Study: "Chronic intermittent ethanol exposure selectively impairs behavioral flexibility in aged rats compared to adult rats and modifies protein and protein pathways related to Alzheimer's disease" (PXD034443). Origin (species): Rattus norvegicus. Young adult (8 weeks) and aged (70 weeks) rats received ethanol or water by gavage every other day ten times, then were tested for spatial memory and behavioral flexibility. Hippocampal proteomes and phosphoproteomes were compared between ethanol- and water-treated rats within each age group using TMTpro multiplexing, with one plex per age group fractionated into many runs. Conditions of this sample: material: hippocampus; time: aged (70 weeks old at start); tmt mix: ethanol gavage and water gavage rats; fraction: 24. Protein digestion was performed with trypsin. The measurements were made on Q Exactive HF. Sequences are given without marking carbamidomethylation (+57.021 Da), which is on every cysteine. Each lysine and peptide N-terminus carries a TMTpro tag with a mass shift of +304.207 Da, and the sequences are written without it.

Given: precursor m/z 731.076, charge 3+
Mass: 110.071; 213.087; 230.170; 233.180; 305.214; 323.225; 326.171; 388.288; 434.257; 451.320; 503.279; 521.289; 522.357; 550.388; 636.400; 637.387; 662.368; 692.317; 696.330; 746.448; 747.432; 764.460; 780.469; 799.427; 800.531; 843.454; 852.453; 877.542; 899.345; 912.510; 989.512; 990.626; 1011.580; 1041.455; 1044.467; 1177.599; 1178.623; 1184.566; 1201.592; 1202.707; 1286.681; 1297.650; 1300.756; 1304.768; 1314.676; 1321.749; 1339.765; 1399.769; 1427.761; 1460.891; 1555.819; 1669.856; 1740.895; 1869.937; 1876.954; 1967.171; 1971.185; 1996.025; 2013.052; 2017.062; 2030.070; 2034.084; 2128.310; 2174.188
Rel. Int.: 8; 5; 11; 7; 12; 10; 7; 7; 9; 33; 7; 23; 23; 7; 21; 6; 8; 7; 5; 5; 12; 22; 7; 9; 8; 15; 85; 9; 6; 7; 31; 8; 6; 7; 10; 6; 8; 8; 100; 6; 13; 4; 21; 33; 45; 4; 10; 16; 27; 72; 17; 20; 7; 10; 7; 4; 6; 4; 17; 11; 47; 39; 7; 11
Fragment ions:
H immonium 110.07
int PD 213.09
intact tag 305.21
int PDL 326.17
y1 451.32
y2 522.36
y3 636.40
y4-18 746.45
y4-17 747.43
y4 764.46
b4 852.45
y5 877.54
b5 989.51
y6 990.63
b7-17 1184.57
b7 1201.59
y8 1202.71
a8 1286.68
b8-17 1297.65
b8 1314.68
y9-18 1321.75
y9 1339.77
a9 1399.77
b9 1427.76
b10 1555.82
b11 1669.86
b12 1740.90
Ranking:
  FREDHPDLIQNAK, probability 99%
Formula: C85[13C]14H157N23[15N]4O28 | Intensity explained: 54% | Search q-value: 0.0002 | Source protein: Nucleolar transcription factor 1 (Ubtf, P25977) | Measured neutral mass: 2190.206 Da | Residues the ladder does not order: F1-D4, P6-D7